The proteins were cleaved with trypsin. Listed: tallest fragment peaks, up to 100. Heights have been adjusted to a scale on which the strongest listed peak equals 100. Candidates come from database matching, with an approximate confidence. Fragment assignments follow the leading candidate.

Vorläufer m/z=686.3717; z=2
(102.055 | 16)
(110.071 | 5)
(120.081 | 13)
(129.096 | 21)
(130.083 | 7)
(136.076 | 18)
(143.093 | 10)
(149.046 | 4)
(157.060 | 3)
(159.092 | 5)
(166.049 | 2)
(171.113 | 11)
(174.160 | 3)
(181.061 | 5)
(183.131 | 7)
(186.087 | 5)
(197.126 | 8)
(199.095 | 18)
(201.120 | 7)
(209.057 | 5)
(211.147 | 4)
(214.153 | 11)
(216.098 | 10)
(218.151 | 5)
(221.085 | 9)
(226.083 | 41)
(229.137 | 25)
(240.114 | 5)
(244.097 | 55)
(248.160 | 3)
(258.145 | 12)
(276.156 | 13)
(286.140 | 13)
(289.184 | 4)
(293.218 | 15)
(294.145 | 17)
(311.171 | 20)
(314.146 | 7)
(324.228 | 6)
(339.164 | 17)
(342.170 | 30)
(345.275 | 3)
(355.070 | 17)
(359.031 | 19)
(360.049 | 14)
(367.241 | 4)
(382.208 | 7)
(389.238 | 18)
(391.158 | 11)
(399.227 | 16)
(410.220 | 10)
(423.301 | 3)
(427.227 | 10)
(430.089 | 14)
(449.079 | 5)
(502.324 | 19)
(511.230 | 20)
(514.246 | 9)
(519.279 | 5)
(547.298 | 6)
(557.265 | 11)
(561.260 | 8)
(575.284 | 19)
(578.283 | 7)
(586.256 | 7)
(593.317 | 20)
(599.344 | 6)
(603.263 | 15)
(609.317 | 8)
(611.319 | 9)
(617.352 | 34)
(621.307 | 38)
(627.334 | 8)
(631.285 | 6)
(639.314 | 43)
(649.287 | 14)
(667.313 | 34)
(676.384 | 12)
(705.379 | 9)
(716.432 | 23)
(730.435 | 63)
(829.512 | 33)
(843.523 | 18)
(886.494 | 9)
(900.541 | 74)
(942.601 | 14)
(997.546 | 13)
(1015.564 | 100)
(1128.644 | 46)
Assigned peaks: 1015.564 [y9], 900.541 [y8], 730.435 [y6], 244.097 [b2], 1128.644 [y10], 226.083 [b2-H2O], 617.352 [y5], 502.324 [y4], 389.238 [y3], 843.523 [y7], 339.164 [b3-H2O], 399.227 [internal LDGL], 102.055 [a1], 997.546 [y9-H2O], 276.156 [y2], 286.140 [internal LDG], 258.145 [y2-H2O], 216.098 [a2], 599.344 [y5-H2O]
ID: ENLDGLLDLLEK
ID confidence: 99%
Could also be: none close
Share of listed intensity explained: 42% | Bonds covered: 9 of 11 | Residues the ladder does not order: E1-N2, E11-K12